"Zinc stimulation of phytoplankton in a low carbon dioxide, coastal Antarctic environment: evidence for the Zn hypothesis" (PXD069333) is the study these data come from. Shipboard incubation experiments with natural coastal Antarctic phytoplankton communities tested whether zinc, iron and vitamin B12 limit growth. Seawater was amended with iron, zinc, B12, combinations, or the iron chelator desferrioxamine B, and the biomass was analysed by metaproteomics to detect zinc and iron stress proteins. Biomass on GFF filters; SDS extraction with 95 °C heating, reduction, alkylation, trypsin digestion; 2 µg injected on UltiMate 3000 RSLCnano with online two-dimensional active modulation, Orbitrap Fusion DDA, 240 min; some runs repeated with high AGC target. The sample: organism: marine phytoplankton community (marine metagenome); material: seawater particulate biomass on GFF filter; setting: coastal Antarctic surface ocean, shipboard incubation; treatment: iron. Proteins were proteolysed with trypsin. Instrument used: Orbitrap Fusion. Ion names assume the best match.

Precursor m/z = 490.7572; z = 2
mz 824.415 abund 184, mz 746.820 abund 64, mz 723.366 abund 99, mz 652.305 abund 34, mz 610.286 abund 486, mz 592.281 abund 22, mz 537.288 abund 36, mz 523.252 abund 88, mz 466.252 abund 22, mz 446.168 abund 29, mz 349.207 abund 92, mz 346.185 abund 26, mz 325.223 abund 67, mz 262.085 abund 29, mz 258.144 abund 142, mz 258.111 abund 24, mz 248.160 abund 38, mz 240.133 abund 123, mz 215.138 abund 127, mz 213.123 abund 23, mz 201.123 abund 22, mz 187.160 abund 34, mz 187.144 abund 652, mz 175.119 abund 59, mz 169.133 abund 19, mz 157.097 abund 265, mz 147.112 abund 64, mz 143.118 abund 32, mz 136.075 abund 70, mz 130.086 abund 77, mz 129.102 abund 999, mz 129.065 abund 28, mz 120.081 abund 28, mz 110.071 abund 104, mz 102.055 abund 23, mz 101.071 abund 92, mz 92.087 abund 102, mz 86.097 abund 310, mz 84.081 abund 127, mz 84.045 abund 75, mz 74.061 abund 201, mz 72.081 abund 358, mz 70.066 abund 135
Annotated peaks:
147.112 y1 +K
248.160 y2 +T
349.207 y3 +T
523.252 y4 +C[Propionamide]
610.286 y5 +S
723.366 y6 +I
824.415 y7 +T
157.097 b2 +GV
258.144 b3 +T
130.086 y1-NH3
240.133 b3-H2O
129.102 a2
187.144 internal TI-CO
201.123 internal VT
215.138 internal TI
262.085 internal SC[Propionamide]
72.081 immonium V
74.061 immonium T
84.081 immonium K-NH3
86.097 immonium L/I
Rank 1: GVTISC[Propionamide]TTK
Match confidence: very likely
Mods: propionamide on C6
Elemental formula: C40H73N11O15S
Precursor mass error: -1.0 ppm
Explained intensity: 80%
Bonds covered: 7 of 8
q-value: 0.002
Precursor neutral mass: 979.500 Da